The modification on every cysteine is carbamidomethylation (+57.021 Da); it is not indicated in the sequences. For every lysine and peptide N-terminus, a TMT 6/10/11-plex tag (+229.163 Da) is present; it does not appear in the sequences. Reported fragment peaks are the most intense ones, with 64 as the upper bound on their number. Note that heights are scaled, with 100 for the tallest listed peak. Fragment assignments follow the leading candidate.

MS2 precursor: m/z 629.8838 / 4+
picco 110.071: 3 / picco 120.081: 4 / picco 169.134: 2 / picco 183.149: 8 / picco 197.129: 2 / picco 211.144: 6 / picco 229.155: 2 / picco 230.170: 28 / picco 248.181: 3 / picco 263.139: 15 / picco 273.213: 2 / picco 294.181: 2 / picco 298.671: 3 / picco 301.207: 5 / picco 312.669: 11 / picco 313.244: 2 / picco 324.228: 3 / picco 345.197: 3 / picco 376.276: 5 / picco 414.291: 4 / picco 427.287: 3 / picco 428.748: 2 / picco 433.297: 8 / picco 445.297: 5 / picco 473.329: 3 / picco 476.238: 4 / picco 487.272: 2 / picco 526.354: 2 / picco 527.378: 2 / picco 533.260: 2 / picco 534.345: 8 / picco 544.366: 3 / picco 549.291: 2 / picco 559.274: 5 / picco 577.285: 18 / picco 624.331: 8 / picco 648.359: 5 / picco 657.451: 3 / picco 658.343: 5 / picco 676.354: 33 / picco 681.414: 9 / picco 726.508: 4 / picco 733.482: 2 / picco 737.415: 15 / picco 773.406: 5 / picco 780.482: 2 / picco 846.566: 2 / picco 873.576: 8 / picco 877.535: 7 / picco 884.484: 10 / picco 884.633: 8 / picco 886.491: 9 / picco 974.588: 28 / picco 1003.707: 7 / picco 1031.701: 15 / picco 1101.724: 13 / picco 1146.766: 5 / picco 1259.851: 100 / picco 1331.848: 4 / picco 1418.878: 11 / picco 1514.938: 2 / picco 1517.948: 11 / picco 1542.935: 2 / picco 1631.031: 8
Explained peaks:
m/z 376.276: y1
m/z 433.297: y2
m/z 534.345: y3
m/z 681.414: y4
m/z 780.482: y5
m/z 877.535: y6
m/z 974.588: y7
m/z 1331.848: y8
m/z 1418.878: y9
m/z 1517.948: y10
m/z 1631.031: y11
m/z 345.197: b1
m/z 476.238: b2
m/z 577.285: b3
m/z 676.354: b4
m/z 773.406: b5
m/z 886.491: b6
m/z 1542.935: b10
m/z 559.274: b3-H2O
m/z 658.343: b4-H2O
m/z 549.291: a3
m/z 648.359: a4
m/z 1514.938: a10
m/z 294.181: int PPV
m/z 324.228: int PIL
m/z 526.354: int VSK-H2O
m/z 544.366: int VSK
m/z 657.451: int LVSK
m/z 120.081: imm F
m/z 230.170: intact tag
Suggested sequence: DMTVPILVSKPPVFTGK (prob. 99%)
Mods: only the fixed ones
Chemical formula: C109[13C]12H201N22[15N]3O29S
Theoretical neutral mass: 2515.5056 Da
Matched intensity: 46%
Backbone bonds with an ion: 16 of 16
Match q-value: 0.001
Organism: Homo sapiens
Measured neutral mass: 2515.506 Da

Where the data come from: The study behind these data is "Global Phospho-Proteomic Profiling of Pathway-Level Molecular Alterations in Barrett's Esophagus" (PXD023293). Sampled organism(s): Homo sapiens. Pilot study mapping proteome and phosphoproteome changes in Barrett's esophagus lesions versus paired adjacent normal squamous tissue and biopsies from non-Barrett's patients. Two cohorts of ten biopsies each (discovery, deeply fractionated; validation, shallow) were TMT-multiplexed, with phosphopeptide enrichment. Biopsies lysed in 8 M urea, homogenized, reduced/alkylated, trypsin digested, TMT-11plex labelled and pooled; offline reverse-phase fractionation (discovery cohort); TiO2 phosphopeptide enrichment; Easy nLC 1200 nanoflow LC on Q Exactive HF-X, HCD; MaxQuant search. Sample conditions: material: esophageal biopsy; multiplexed: Barrett's esophagus, paired adjacent normal and non-Barrett's control biopsies. The proteins had been digested by trypsin. Note that the instrument was Q Exactive HF-X. Fragment peaks have been charge-reduced to 1+ wherever their charge could be determined.